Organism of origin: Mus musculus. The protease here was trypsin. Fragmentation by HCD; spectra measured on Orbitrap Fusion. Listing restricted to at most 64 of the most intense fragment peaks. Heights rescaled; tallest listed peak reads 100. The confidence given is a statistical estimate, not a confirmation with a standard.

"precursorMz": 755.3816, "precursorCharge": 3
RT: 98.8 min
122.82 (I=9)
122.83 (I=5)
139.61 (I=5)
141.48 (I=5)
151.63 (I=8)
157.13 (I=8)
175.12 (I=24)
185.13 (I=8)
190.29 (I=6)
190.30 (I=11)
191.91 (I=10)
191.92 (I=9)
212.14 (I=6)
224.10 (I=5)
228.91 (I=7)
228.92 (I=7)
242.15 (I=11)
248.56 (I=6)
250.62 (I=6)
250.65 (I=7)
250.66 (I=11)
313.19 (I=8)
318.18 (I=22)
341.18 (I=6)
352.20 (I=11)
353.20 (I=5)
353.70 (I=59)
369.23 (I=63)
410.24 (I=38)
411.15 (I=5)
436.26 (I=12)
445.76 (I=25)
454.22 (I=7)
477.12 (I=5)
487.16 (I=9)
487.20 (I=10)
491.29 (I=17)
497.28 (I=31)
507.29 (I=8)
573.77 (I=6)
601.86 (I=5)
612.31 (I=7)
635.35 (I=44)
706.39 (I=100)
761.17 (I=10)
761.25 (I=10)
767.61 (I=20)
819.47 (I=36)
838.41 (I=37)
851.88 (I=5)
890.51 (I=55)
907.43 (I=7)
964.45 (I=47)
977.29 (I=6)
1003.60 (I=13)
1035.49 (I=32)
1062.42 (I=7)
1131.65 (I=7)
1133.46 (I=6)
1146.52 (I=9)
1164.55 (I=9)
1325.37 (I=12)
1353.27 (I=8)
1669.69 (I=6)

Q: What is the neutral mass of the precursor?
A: Mass (neutral) 2263.123 Da, computed as (m/z − 1.00728) × 3.

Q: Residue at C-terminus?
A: It is arginine (R).

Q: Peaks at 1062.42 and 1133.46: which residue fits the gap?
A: Observed 71.04, residue mass 71.04, matched to alanine (A).

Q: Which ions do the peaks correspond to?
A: 175.12 -> y1 +R, 369.23 -> y3 +PP, 497.28 -> y5 +GA, 612.31 -> y6 +D, 838.41 -> y8 +PE, 1062.42 -> y10 +GS[Phospho], 1133.46 -> y11 +A, 436.26 -> b1 +[TMTpro]-M, 507.29 -> b2 +A, 635.35 -> b3 +Q, 706.39 -> b4 +A, 819.47 -> b5 +L, 890.51 -> b6 +A, 1003.60 -> b7 +L, 1131.65 -> b8 +Q, 352.20 -> y3-NH3, 907.43 -> y9-H3PO4, 454.22 -> y9-H3PO4^2+, 964.45 -> y10-H3PO4, 1035.49 -> y11-H3PO4, 157.13 -> int AL-CO, 185.13 -> int AL, 242.15 -> int LQ, 313.19 -> int QAL

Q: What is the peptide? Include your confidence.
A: [TMTpro]-MAQALALQAGS[Phospho]PEDGAPPR, 90%

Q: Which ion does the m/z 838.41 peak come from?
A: The ion observed at m/z 838.41 is y8. It represents the last 8 residues (PEDGAPPR), charge 1+.

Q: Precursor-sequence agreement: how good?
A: The calculated m/z comes out at 755.3737, for an error of +10.5 ppm.

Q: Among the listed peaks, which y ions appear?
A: y1, y3, y5, y6, y8, y10 and y11.

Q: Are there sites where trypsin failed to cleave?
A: Zero missed sites.